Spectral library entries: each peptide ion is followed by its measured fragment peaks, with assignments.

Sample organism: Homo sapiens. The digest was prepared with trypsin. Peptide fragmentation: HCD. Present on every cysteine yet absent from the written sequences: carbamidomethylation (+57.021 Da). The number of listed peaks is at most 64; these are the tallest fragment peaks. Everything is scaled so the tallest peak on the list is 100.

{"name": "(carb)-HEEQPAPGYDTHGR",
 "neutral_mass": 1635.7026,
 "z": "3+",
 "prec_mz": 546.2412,
 "peaks": [[127.086, 3, "int. PG-CO"], [129.102, 11], [136.076, 7, "imm Y"], [141.102, 5], [153.077, 6, "a1"], [155.081, 7, "int. PG"], [159.076, 3], [171.076, 2], [175.119, 7, "y1"], [181.072, 8, "b1"], [185.055, 3], [185.103, 2, "y3^2"], [187.071, 2], [232.140, 5, "y2"], [239.113, 3, "int. TH"], [267.109, 7], [284.112, 7, "b4^2"], [286.150, 2], [293.088, 4], [297.155, 2, "int. QPA"], [310.114, 9, "b2"], [329.193, 4], [352.172, 3, "y3-NH3"], [364.199, 2], [369.200, 5, "y3"], [387.151, 3, "int. EEQ"], [394.136, 4], [396.151, 5], [403.182, 3, "y7^2"], [413.177, 4], [422.131, 12], [433.172, 5, "int. PGYD"], [439.157, 18, "b3"], [442.703, 3, "y8-H2O^2"], [451.709, 24, "y8^2"], [453.221, 2, "y4-NH3"], [456.184, 14], [470.246, 24, "y4"], [496.216, 2], [522.193, 3], [524.210, 31], [532.178, 3], [539.222, 6, "a4"], [550.189, 22, "b4-NH3"], [555.290, 4], [567.215, 69, "b4"], [585.274, 12, "y5"], [629.337, 3], [643.281, 2], [653.266, 2], [671.279, 3, "int. PGYDTH"], [692.298, 3], [728.301, 2], [735.308, 3, "b6"], [742.386, 6], [745.330, 2], [748.337, 8, "y6"], [805.358, 28, "y7"], [842.377, 3], [884.402, 3, "y8-H2O"], [885.385, 7, "y8-NH3"], [902.411, 100, "y8"], [973.452, 3, "y9"], [1070.500, 5, "y10"]]}
How sure: 99%

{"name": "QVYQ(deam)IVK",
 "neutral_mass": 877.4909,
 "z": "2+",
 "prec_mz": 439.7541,
 "peaks": [[110.072, 7], [119.050, 2], [120.082, 6], [129.103, 33, "y1-H2O"], [130.087, 30, "y1-NH3"], [136.076, 74, "imm Y"], [138.092, 4], [147.113, 57, "y1"], [155.118, 5], [159.113, 2], [175.119, 1], [181.097, 2], [182.129, 22], [183.113, 73], [185.165, 5, "int. IV-CO"], [200.140, 28, "a2"], [201.124, 1], [210.124, 15, "b2-H2O"], [211.108, 9, "b2-NH3"], [213.160, 1, "int. IV"], [215.140, 4, "int. Q(deam)I-CO"], [228.135, 6, "b2"], [228.171, 6, "y2-H2O"], [243.134, 4, "int. Q(deam)I"], [246.182, 43, "y2"], [265.119, 8, "int. YQ(deam)-CO"], [292.129, 13], [293.113, 31, "int. YQ(deam)"], [308.671, 2], [317.183, 4], [325.698, 2], [326.191, 14, "y5^2"], [346.177, 2], [359.267, 33, "y3"], [373.188, 7, "b3-H2O"], [374.171, 12, "b3-NH3"], [391.198, 3, "b3"], [405.214, 2], [406.197, 17, "int. YQ(deam)I"], [430.258, 15], [430.749, 100, "prec-H2O^2"], [470.300, 13, "y4-H2O"], [475.224, 1], [477.272, 2], [487.325, 8], [488.310, 32, "y4"], [501.245, 9], [502.231, 41, "b4-H2O"], [503.223, 18], [505.269, 2, "int. VYQ(deam)I"], [587.323, 4], [588.311, 2], [614.333, 4], [615.317, 35, "b5-H2O"], [633.346, 2], [634.365, 2], [650.390, 14], [651.375, 79, "y5"], [713.391, 1], [714.384, 9, "b6-H2O"], [742.808, 1], [750.444, 6, "y6"], [861.487, 2], [862.468, 2]]}
How sure: 99%

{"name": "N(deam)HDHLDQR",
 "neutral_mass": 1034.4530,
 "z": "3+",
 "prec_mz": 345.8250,
 "peaks": [[110.071, 22, "imm H"], [112.087, 4, "imm R-NH3"], [115.087, 6], [116.071, 5], [120.081, 12], [129.102, 29], [130.086, 11], [136.076, 3], [143.118, 6], [147.113, 14], [157.109, 4, "y1-H2O"], [158.093, 16, "y1-NH3"], [166.061, 4], [171.113, 6], [175.119, 90, "y1"], [181.582, 11], [198.124, 4], [201.124, 4, "int. LD-CO"], [208.072, 4], [215.114, 21], [215.139, 6], [221.578, 5], [225.099, 21, "a2"], [226.119, 6], [229.119, 4, "int. LD"], [230.091, 5], [230.582, 5], [232.141, 5], [235.083, 10, "b2-H2O"], [236.067, 11, "b2-NH3"], [239.096, 18], [244.166, 4], [253.094, 44, "b2"], [258.145, 6], [268.141, 6], [269.125, 6], [272.171, 4], [285.167, 4, "y2-H2O"], [286.152, 14, "y2-NH3"], [300.171, 24], [303.178, 100, "y2"], [310.188, 5], [312.130, 3], [328.199, 16], [329.157, 8], [333.084, 4], [337.188, 4], [350.110, 10, "b3-H2O"], [368.120, 23, "b3"], [372.142, 14], [372.224, 5], [390.153, 5, "int. HDH"], [418.205, 37, "y3"], [428.189, 4], [448.215, 12], [462.231, 11], [477.185, 10, "a4"], [477.242, 6], [487.168, 5, "b4-H2O"], [505.180, 10, "b4"], [531.289, 19, "y4"], [542.310, 9], [559.248, 4], [577.258, 25]]}
How sure: 99%

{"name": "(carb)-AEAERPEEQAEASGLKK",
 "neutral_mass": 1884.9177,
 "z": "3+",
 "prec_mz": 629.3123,
 "peaks": [[129.102, 73, "y1-H2O"], [130.086, 8, "y1-NH3"], [147.113, 20, "y1"], [155.081, 12], [173.092, 38, "int. EA-CO"], [175.119, 6], [201.087, 48, "int. EA"], [227.103, 7, "int. PE"], [242.186, 8, "int. LK"], [244.092, 30, "b2"], [272.124, 6, "int. AEA"], [275.207, 32, "y2"], [286.151, 6, "int. ER"], [301.187, 7], [312.119, 6], [315.129, 10, "b3"], [356.145, 6, "int. PEE"], [357.189, 6, "int. AER"], [357.711, 12, "y7-H2O^2"], [402.235, 7, "y8^2"], [445.313, 15, "y4"], [465.220, 7], [512.246, 7, "int. ERPE"], [520.736, 7], [532.345, 26, "y5"], [557.267, 5], [583.282, 6], [600.274, 11, "b5"], [603.382, 52, "y6"], [612.277, 10], [612.530, 13], [640.305, 6], [712.329, 9], [714.416, 8, "y7-H2O"], [721.883, 10, "y13^2"], [729.349, 9], [732.424, 41, "y7"], [758.375, 6], [769.346, 6], [777.898, 10, "y14-NH3^2"], [786.403, 32, "y14^2"], [803.461, 35, "y8"], [809.339, 6, "b7-NH3"], [812.385, 6], [812.917, 12, "y15-H2O^2"], [813.411, 24, "y15-NH3^2"], [821.922, 100, "y15^2"], [840.383, 15], [877.438, 18, "y16-H2O^2"], [886.443, 59, "y16^2"], [911.415, 6], [912.404, 13], [931.519, 10, "y9"], [938.385, 8, "b8-NH3"], [955.410, 24, "b8"], [969.430, 8], [1040.466, 14], [1060.566, 8, "y10"], [1083.469, 11, "b9"], [1255.557, 8], [1340.638, 8], [1368.641, 13], [1497.668, 7], [1498.678, 9]]}
How sure: 99%